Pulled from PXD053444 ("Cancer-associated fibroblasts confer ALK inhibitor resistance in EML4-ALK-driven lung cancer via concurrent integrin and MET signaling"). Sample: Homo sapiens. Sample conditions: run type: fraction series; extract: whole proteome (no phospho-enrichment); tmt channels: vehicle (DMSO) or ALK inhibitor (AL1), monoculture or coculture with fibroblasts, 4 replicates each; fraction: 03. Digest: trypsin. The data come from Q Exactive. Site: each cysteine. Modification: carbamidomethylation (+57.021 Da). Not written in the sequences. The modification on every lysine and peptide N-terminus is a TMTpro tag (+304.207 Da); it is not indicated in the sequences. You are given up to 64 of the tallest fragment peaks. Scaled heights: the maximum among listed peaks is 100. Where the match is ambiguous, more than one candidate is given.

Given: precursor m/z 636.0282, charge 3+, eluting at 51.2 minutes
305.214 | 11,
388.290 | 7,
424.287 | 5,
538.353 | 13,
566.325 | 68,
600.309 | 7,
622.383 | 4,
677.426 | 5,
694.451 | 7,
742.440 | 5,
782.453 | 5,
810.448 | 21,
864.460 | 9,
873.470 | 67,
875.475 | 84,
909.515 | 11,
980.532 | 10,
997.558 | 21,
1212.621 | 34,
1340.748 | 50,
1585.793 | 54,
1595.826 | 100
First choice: FNPFVTSDRSK (prob. 99%)
Elemental formula: C74[13C]14H138N18[15N]4O24
Calculated monoisotopic mass: 1905.0605 Da
Mass error: +1.2 ppm
Explained intensity: 43%
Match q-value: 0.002
Annotated peaks:
305.214 | 11 = intact tag,
388.290 | 7 = unknown,
424.287 | 5 = a1,
538.353 | 13 = y2,
566.325 | 68 = b2,
600.309 | 7 = unknown,
622.383 | 4 = unknown,
677.426 | 5 = y3-NH3,
694.451 | 7 = y3,
742.440 | 5 = unknown,
782.453 | 5 = a4,
810.448 | 21 = b4,
864.460 | 9 = unknown,
873.470 | 67 = unknown,
875.475 | 84 = unknown,
909.515 | 11 = b5,
980.532 | 10 = y6-NH3,
997.558 | 21 = y6,
1212.621 | 34 = b8,
1340.748 | 50 = y9,
1585.793 | 54 = unknown,
1595.826 | 100 = unknown